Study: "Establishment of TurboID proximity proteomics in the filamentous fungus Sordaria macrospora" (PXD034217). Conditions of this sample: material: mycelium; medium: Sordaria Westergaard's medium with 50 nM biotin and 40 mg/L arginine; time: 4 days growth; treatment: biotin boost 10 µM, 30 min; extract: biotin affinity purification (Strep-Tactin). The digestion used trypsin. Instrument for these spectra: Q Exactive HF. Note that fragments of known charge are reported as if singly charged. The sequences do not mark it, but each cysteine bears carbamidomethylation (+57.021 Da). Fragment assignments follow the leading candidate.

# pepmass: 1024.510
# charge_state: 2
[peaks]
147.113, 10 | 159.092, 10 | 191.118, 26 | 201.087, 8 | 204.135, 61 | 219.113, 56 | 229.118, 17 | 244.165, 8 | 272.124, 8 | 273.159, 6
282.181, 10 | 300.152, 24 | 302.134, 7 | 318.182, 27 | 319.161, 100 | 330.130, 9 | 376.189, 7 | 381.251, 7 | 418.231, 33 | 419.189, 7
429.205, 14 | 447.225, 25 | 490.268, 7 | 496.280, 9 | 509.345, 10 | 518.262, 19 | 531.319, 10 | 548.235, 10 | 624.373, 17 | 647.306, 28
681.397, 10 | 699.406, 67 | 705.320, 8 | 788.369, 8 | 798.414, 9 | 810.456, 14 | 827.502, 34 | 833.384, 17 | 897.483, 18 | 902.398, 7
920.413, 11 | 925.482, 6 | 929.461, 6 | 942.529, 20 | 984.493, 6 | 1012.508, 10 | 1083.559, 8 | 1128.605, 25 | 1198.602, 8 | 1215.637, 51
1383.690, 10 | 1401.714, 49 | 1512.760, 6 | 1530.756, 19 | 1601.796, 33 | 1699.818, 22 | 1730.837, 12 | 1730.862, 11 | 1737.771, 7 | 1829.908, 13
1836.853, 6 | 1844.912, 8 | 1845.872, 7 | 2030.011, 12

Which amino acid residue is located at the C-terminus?
K, lysine.

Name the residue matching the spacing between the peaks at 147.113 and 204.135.
Observed difference: 57.022. Matching residue: glycine (G). Residue mass: 57.021.

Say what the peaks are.
319.16 = y3; 699.41 = y7; 204.14 = y2; 219.11 = b2; 1215.64 = y11; 1401.71 = y12; 827.50 = y8; 418.23 = y4; 1601.80 = y14; 647.31 = b6; 318.18 = b3; 191.12 = a2; 1128.61 = y10; 447.23 = b4; 942.53 = y9; 1530.76 = y13; 518.26 = b5; 229.12 = int(VE); 833.38 = b7; 1829.91 = y16; 1730.84 = y15; 920.41 = b8; 147.11 = y1; 159.09 = imm W; 531.32 = y5; 282.18 = int(PAL); 496.28 = int(PALVN(+0.98)); 330.13 = int(EAE); 1198.60 = y11-NH3; 272.12 = int(VN(+0.98)G); 201.09 = int(EA); 381.25 = int(PALV); 490.27 = a5; 902.40 = b8-H2O; 376.19 = int(FVE); 302.13 = y3-NH3; 1512.76 = y13-H2O

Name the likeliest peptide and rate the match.
AFVEAEWSWDKPALVN(+0.98)GK, confident